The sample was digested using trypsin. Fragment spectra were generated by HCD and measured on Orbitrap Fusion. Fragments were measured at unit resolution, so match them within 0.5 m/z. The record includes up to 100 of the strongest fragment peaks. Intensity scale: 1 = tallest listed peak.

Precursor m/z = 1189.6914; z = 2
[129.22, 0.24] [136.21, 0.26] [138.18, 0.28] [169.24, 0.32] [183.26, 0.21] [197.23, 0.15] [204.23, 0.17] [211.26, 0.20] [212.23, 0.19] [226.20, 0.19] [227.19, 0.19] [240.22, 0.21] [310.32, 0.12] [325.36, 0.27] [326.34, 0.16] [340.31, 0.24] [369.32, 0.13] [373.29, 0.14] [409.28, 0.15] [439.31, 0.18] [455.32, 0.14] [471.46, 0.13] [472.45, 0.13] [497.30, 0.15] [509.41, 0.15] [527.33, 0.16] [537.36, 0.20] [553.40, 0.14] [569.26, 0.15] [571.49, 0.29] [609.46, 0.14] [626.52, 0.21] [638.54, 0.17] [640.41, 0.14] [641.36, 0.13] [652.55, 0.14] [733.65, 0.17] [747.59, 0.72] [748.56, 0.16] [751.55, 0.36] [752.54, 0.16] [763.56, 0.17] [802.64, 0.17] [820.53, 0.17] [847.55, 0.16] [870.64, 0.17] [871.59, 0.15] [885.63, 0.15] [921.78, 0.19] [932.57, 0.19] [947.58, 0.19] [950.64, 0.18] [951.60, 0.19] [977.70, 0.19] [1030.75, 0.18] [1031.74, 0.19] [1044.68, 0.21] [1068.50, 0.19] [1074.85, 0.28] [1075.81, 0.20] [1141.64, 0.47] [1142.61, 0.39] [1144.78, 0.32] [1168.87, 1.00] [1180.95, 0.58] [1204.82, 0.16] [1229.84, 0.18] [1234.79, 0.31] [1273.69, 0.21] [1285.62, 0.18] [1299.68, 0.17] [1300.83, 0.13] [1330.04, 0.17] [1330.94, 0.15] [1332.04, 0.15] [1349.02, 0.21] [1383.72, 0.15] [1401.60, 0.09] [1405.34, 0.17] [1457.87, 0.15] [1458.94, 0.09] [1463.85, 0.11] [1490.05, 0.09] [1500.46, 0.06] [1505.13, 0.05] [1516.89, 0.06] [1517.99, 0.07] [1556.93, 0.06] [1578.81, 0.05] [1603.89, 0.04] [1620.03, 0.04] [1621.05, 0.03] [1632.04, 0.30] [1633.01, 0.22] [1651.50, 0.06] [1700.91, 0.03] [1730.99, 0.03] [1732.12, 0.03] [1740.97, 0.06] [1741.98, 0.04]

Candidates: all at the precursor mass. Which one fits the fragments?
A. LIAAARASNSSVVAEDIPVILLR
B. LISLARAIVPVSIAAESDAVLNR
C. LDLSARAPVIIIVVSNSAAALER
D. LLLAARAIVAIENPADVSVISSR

Best fit: D

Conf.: 0.99
Ions assigned: 747.59 [y7], 1180.95 [precursor-18(2+)], 1144.78 [y11], 1234.79 [b12], 1632.04 [b16], 340.31 [b3], 1633.01 [b16 M+1], 1349.02 [b13], 1273.69 [y12], 921.78 [b9], 1030.75 [y10], 638.54 [b6], 748.56 [y7 M+1], 1457.87 [y14], 1458.94 [y14 M+1], 1517.99 [b15 M+1], 1556.93 [y15], 1740.97 [y17], 1516.89 [b15], 1603.89 [a16], 1741.98 [y17 M+1], 1730.99 [b17], 1732.12 [b17 M+1]